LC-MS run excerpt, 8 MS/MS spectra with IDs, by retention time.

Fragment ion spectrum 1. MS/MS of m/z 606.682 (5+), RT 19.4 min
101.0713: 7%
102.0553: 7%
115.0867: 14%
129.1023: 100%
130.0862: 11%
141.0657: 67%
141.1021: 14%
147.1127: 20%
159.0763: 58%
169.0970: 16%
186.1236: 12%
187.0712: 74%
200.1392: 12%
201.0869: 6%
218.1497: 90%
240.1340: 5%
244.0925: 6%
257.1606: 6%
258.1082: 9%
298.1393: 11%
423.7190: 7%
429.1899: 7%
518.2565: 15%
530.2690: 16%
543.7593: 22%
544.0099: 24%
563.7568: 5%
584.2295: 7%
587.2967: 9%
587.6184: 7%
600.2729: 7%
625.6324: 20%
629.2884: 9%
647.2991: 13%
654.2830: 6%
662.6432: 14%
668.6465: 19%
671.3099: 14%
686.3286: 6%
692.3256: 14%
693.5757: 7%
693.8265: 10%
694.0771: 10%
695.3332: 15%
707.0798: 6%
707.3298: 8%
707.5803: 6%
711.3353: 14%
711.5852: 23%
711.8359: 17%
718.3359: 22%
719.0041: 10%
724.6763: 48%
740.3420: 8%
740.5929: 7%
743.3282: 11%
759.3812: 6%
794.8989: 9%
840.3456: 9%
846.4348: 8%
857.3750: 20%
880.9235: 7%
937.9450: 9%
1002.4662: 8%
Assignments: 129.1023: y1-H2O, 218.1497: y2, 187.0712: b2, 159.0763: a2, 724.6763: y22+++, 718.3359: y8, 625.6324: y19+++, 857.3750: b9, 147.1127: y1, 668.6465: y20+++, 530.2690: y16+++, 169.0970: int PA, 695.3332: y14++, 518.2565: y6, 692.3256: y21+++, 141.1021: int PA-CO, 647.2991: y7, 186.1236: int GK, 200.1392: y2-H2O, 743.3282: b8, 298.1393: int PAE, 130.0862: y1-NH3, 937.9450: y19++, 258.1082: b3, 587.2967: y12++, 840.3456: b9-NH3, 794.8989: y16++, 629.2884: b7, 846.4348: y9, 1002.4662: y20++, 880.9235: y18++, 102.0553: imm(E), 587.6184: y18+++, 101.0713: imm(Q), 429.1899: b9++, 423.7190: y9++, 584.2295: int PAENGD, 654.2830: b14-H2O++, 244.0925: int EN, 257.1606: int QK, 201.0869: int AE, 759.3812: y15++, 686.3286: y14-H2O++
Peptide call: ADAGKEGNNPAENGDAKTDQAQKAEGAGDAK selected as M+1
Probability: 90%
Competing matches: none
Molecular formula: C120H194N40O52
Cleavages seen: 19 of 30
Residues whose order the peaks leave open: A1-D2, G4-G7, G14-D15, T18-D19, Q20-Q22, G26-D29

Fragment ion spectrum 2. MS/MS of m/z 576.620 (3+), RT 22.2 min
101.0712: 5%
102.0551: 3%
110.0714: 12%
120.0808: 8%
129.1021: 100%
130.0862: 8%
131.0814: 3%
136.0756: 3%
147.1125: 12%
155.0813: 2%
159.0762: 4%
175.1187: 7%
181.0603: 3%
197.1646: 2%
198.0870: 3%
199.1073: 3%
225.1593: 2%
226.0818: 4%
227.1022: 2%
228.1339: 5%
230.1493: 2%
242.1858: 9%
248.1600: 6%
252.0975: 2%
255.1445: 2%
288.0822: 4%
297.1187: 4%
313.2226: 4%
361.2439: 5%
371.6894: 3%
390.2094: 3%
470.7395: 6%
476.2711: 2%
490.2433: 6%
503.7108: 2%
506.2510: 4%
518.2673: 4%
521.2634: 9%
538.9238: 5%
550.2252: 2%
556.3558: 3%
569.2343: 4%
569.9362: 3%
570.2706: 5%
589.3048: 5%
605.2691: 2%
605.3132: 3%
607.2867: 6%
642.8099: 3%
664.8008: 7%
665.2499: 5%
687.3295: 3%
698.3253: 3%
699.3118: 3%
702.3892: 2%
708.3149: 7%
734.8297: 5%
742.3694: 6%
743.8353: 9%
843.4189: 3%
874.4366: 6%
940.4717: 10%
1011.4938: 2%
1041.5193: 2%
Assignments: 129.1021: y1-H2O, 110.0714: imm(H), 147.1125: y1, 940.4717: y8, 743.8353: y14++, 242.1858: b2, 521.2634: y9++, 130.0862: y1-NH3, 708.3149: y13++, 664.8008: y12++, 248.1600: y2, 607.2867: y11++, 470.7395: y8++, 742.3694: y6, 538.9238: y15+++, 361.2439: y3, 734.8297: y14-H2O++, 313.2226: b3, 288.0822: int N[Deamidated]GD, 699.3118: y13-H2O++, 605.3132: y5, 843.4189: y7, 102.0551: imm(E), 371.6894: y6++, 687.3295: b7, 225.1593: b2-NH3, 476.2711: y4, 230.1493: y2-H2O, 1041.5193: y9
Peptide call: LKASN[Deamidated]GDTPTHEDLTK
Probability: 99%
Competing matches: none
Molecular formula: C72H118N20O29
Cleavages seen: 14 of 15
Residues whose order the peaks leave open: G6-D7

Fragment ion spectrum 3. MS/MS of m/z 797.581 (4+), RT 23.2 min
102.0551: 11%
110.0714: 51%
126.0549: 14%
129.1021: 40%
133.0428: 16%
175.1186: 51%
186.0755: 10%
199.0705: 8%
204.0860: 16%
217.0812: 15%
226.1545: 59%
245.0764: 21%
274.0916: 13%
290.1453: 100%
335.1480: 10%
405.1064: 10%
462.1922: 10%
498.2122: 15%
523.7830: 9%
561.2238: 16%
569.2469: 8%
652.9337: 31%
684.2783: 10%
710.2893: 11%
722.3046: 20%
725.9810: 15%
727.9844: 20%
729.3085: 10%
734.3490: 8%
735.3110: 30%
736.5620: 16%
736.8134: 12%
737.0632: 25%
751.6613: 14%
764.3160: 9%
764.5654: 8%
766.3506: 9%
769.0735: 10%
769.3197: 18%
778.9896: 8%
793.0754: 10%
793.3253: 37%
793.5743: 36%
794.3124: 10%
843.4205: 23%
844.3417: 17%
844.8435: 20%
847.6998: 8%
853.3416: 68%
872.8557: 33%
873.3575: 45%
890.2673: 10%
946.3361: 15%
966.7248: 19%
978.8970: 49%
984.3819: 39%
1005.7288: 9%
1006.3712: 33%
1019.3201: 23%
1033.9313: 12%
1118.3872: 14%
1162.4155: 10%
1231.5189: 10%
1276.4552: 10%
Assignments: 290.1453: y2, 853.3416: y8, 226.1545: int PK, 110.0714: imm(H), 175.1186: y1, 978.8970: y21++, 873.3575: y19++ iso1, 984.3819: y9, 793.3253: p-NH3++++, 793.5743: p-NH3++++ iso1, 1006.3712: b8, 872.8557: y19++, 652.9337: y21+++, 735.3110: b22+++, 737.0632: y29++++ iso2, 245.0764: b2, 844.8435: y18++ iso1, 722.3046: b12++, 727.9844: y23+++, 966.7248: b29+++, 844.3417: y18++, 561.2238: y10++, 133.0428: imm(C(cam)), 736.5620: y29++++, 217.0812: a2, 751.6613: y24+++, 736.8134: y29++++ iso1, 1033.9313: b21++, 710.2893: y14++, 102.0551: imm(E), 1231.5189: b10, 462.1922: y4, 405.1064: b3, 793.0754: p-H2O++++, 778.9896: b23+++, 847.6998: y26+++
Peptide call: N[Deamidated]EC[Carbamidomethyl]NQC[Carbamidomethyl]KAPKPDGPGGGPGGSHMGGNYGDDR
Probability: 98%
Competing matches: none
Molecular formula: C126H191N43O49S3
Cleavages seen: 15 of 30
Residues whose order the peaks leave open: N1-E2, N4-Q5, C6-K7, P9-K10, P11-D12, P14-G17, P18-S21, G24-Y27, G28-D29

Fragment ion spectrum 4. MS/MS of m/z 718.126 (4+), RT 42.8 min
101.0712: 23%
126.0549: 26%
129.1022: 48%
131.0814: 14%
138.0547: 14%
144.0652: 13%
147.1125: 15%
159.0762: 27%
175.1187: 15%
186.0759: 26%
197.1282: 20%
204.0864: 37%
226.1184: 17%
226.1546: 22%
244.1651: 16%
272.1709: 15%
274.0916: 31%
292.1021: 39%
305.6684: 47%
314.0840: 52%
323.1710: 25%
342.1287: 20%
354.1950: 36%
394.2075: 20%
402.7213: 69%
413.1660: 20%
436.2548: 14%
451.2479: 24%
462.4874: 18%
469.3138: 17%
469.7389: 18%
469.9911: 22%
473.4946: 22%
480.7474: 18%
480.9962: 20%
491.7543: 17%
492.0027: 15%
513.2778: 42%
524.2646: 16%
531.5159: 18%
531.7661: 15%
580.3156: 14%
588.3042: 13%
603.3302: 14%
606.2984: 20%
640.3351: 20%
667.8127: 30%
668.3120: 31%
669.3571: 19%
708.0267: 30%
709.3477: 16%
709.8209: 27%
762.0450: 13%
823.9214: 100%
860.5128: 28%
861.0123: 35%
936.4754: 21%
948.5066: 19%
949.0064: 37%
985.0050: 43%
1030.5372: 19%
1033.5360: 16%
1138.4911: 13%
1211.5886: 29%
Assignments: 823.9214: y16++, 402.7213: b7++, 129.1022: y1-H2O, 305.6684: b5++, 985.0050: y19++, 513.2778: b4, 354.1950: b6++, 1211.5886: y12, 323.1710: int QPP, 451.2479: b8++, 101.0712: imm(Q), 226.1546: y2-H2O, 936.4754: y18++, 606.2984: y12++, 394.2075: b7-NH3++, 469.3138: y4, 244.1651: y2, 1033.5360: y20++, 147.1125: y1, 603.3302: b11-H2O++, 436.2548: int PPQI
Peptide call: KQQQPPPPPPQPPQIPEGSADGEPKPK
Probability: 90%
Competing matches: none
Molecular formula: C128H201N35O40
Cleavages seen: 11 of 26
Residues whose order the peaks leave open: K1-Q4, P10-Q11, P12-I15, P16-E23, P24-K25

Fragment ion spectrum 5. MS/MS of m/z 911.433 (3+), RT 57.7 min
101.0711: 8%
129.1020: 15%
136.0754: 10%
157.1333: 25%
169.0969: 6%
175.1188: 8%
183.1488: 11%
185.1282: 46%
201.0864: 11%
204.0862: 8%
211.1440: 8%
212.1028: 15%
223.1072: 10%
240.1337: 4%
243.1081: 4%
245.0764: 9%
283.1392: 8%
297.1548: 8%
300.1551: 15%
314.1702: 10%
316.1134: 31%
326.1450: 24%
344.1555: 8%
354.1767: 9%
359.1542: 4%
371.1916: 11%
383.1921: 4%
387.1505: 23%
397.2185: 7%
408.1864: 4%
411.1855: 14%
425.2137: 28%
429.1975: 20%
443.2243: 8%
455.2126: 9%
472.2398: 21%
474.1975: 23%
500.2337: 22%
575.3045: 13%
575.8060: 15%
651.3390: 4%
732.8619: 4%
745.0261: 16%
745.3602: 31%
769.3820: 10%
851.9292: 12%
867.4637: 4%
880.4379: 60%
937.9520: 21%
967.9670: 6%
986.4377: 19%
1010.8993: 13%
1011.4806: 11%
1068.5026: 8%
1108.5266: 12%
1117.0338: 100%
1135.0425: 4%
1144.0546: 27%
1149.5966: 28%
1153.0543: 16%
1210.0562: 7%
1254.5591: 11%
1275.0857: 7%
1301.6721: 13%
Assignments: 1117.0338: y21++, 880.4379: y17++, 185.1282: b2, 316.1134: int AED, 1149.5966: y10, 157.1333: a2, 474.1975: int PNFD, 387.1505: int AEDA, 500.2337: b5, 937.9520: y18++, 472.2398: a5, 429.1975: b4, 212.1028: int PN, 575.8060: y10++ iso1, 411.1855: b4-H2O, 575.3045: y10++, 851.9292: y16++, 1108.5266: y21-NH3++, 201.0864: int AE, 1011.4806: y19++, 314.1702: b3, 245.0764: int ED, 175.1188: y1, 101.0711: imm(Q), 1068.5026: y20++, 283.1392: int APN, 297.1548: y5-H2O++, 1210.0562: y23++, 169.0969: int AP, 240.1337: int PAA, 867.4637: y7
Peptide call: LAEDAPNFDGPAAEGQPGQKQSTTFR
Probability: 90%
Competing matches: none
Molecular formula: C117H178N34O42
Cleavages seen: 12 of 25
Residues whose order the peaks leave open: L1-A2, P11-Q16, P17-Q19, K20-F25

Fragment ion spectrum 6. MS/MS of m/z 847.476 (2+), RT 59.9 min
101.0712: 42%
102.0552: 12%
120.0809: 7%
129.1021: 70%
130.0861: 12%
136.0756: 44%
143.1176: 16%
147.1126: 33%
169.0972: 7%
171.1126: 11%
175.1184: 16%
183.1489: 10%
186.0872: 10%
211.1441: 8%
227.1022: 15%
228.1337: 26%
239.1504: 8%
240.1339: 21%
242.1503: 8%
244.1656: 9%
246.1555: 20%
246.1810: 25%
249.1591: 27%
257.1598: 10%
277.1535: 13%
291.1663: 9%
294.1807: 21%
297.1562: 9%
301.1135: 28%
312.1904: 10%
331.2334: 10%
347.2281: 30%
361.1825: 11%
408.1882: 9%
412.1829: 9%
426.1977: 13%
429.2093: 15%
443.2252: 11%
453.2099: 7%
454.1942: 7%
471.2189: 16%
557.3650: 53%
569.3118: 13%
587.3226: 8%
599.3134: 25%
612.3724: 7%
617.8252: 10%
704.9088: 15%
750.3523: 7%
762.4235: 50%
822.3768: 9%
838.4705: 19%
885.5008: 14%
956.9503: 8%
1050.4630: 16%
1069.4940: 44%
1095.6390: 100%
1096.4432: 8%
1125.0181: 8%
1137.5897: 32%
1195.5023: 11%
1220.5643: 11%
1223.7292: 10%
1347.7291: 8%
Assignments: 1095.6390: y11, 129.1021: y1-H2O, 557.3650: y5, 762.4235: y15++, 101.0712: imm(Q), 147.1126: y1, 1137.5897: b12, 347.2281: y3, 301.1135: int N[Deamidated]GQ, 599.3134: b6, 246.1810: y2, 294.1807: int PIT-H2O, 838.4705: p-H2O++, 143.1176: a2, 471.2189: b5, 429.2093: int N[Deamidated]GQK, 227.1022: int EP, 704.9088: y14++, 885.5008: y9, 130.0861: y1-NH3, 102.0552: imm(E), 443.2252: a5, 171.1126: b2, 183.1489: int PL-CO, 617.8252: b13++, 1223.7292: y12, 186.0872: int GQ, 312.1904: int PIT, 257.1598: int QK, 211.1441: int PL, 242.1503: int LGA, 1347.7291: b14, 612.3724: y12++, 453.2099: b5-H2O, 454.1942: b5-NH3
Peptide call: GLN[Deamidated]GQKPLGAAEPITVK
Probability: 99%
Competing matches: none
Molecular formula: C75H128N20O24
Cleavages seen: 10 of 16
Residues whose order the peaks leave open: G1-L2, G4-Q5, P7-L8, G9-E12

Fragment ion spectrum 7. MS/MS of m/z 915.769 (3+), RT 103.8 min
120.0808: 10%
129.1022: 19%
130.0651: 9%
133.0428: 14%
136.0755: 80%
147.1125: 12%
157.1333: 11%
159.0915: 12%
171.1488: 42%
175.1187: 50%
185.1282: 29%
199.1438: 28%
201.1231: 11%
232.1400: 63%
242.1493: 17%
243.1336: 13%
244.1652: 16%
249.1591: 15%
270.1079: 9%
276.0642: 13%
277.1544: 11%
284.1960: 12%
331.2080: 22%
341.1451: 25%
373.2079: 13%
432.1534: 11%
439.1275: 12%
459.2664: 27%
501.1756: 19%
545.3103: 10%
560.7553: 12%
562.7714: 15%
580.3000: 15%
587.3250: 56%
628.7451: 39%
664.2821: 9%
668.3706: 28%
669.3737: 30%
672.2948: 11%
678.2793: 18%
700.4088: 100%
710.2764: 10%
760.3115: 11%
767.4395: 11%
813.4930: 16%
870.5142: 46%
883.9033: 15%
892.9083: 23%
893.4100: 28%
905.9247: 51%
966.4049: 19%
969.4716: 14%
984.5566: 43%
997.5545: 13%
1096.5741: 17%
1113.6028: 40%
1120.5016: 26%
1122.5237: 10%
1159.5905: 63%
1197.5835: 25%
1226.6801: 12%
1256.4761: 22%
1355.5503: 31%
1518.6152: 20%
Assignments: 700.4088: y6, 136.0755: imm(Y), 232.1400: y2, 587.3250: y5, 175.1187: y1, 870.5142: y8, 984.5566: y9, 171.1488: a2, 1113.6028: y10, 628.7451: b11++, 1355.5503: b12, 199.1438: b2, 459.2664: y4, 331.2080: y3, 1256.4761: b11, 1518.6152: b13, 966.4049: b17++, 678.2793: b12++, 1096.5741: y10-NH3, 242.1493: int IQ, 813.4930: y7, 249.1591: int YI-CO, 133.0428: imm(C(cam)), 243.1336: int IE, 276.0642: int DC[Carbamidomethyl], 1226.6801: y11, 284.1960: int GII, 277.1544: int YI
Peptide call: VVNDDC[Carbamidomethyl]THEADVYIENGIIQQVGR selected as M+1
Probability: 90%
Competing matches: none
Molecular formula: C115H182N34O42S
Cleavages seen: 14 of 23
Residues whose order the peaks leave open: N3-D11

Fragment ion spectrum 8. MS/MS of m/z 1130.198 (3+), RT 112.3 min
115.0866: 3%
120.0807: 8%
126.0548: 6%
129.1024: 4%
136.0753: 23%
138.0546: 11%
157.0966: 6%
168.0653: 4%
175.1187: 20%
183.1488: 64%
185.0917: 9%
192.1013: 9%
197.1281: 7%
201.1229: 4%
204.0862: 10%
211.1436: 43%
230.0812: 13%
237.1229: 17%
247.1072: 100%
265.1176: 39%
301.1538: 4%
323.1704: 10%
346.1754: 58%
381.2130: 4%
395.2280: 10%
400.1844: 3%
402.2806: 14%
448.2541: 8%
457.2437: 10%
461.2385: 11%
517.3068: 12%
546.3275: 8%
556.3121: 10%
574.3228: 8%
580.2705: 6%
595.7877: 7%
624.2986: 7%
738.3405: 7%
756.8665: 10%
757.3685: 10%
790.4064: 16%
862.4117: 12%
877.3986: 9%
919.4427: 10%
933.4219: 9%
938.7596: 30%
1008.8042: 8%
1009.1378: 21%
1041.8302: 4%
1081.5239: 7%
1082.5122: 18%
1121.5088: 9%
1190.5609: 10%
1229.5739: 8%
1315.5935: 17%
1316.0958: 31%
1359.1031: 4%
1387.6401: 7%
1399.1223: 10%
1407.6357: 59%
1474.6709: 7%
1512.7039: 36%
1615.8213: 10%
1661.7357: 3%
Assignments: 247.1072: b2-H2O, 183.1488: int PL-CO, 1407.6357: y26++, 346.1754: b3-H2O, 211.1436: int PL, 265.1176: b2, 1512.7039: y28++, 1316.0958: y24++ iso1, 136.0753: imm(Y), 1009.1378: y28+++ iso1, 175.1187: y1, 1082.5122: y9, 237.1229: a2, 1315.5935: y24++, 790.4064: y7, 402.2806: y3, 517.3068: y4, 461.2385: b4, 919.4427: y8, 556.3121: b5-H2O, 395.2280: int PLPS, 1399.1223: y26-NH3++, 185.0917: int PS, 546.3275: a5, 574.3228: b5, 120.0807: imm(F), 1008.8042: y28+++, 1229.5739: y10, 197.1281: int VP, 1387.6401: y12, 1474.6709: y13, 624.2986: int PSPVQD, 157.0966: int PS-CO, 1041.8302: y29+++, 1359.1031: y25++, 201.1229: int TV, 381.2130: int PSPV
Peptide call: YTVPLPSPVQDSENLSGESGTFYEGTDDKVR selected as M+1
Probability: 90%
Competing matches: none
Molecular formula: C147H223N37O55
Cleavages seen: 15 of 30
Residues whose order the peaks leave open: Y1-T2, P8-E18, G20-T21, G25-D27, K29-V30

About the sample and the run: Species of origin: Homo sapiens. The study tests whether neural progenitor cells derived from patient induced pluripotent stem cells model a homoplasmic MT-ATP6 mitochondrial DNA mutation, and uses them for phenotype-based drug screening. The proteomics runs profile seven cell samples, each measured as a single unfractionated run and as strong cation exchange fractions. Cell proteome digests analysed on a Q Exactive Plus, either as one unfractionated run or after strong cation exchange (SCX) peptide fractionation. Sample conditions: method: strong cation exchange fractionation; extract: strong cation exchange peptide fraction; fraction: SCX fraction 4. Cleaved with trypsin. Fragmentation | HCD.